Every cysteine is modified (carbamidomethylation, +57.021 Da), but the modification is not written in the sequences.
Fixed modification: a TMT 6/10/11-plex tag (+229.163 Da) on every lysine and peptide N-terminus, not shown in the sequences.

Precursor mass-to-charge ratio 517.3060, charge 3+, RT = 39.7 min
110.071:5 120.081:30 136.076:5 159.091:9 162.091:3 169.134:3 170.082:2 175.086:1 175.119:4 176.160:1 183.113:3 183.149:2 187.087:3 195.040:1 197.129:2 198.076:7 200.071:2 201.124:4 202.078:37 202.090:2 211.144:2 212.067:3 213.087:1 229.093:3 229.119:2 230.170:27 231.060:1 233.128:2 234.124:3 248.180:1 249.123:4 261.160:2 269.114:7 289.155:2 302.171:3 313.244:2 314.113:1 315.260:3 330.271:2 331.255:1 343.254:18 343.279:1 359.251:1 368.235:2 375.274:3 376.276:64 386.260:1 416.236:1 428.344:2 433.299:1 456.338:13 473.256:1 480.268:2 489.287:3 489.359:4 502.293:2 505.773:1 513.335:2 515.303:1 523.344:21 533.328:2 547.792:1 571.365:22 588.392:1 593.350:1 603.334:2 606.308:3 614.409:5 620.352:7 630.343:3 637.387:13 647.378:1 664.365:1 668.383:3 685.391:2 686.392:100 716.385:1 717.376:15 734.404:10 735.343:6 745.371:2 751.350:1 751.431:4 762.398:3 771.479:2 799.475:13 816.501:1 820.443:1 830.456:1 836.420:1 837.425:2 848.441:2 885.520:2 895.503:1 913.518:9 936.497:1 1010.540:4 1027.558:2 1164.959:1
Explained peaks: F immonium (120.08); int. LD-CO (201.12); int. NN (229.09); int. LD (229.12); cleaved tag (230.17); int. DD (231.06); a1 (315.26); b1 (343.25); y1-NH3 (359.25); y1 (376.28); a2 (428.34); b2 (456.34); y2 (523.34); y7^2+ (547.79); b3 (571.37); y3 (637.39); b4-H2O (668.38); b4 (686.39); y4-NH3 (734.40); y4 (751.43); a5 (771.48); b5 (799.48); a6 (885.52); b6-H2O (895.50); b6 (913.52); b7-NH3 (1010.54); b7 (1027.56)
Peptide: LLDDLNNFK [0.99]
Error: +2.9 ppm | Matched intensity: 63% | Backbone bonds with an ion: 8 of 8 | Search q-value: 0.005 | Neutral mass: 1548.896 Da

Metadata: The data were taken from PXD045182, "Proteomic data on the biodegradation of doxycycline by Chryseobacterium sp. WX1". organism=Chryseobacterium sp. P567. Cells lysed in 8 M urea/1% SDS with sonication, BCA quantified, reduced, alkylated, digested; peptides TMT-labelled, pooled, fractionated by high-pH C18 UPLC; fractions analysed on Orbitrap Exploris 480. Recorded for this sample: strain: WX1; material: cells; time: 24 h; medium: doxycycline degradation medium. Protein digestion was performed with trypsin. Spectra were acquired by HCD fragmentation; the instrument was Orbitrap Exploris 480.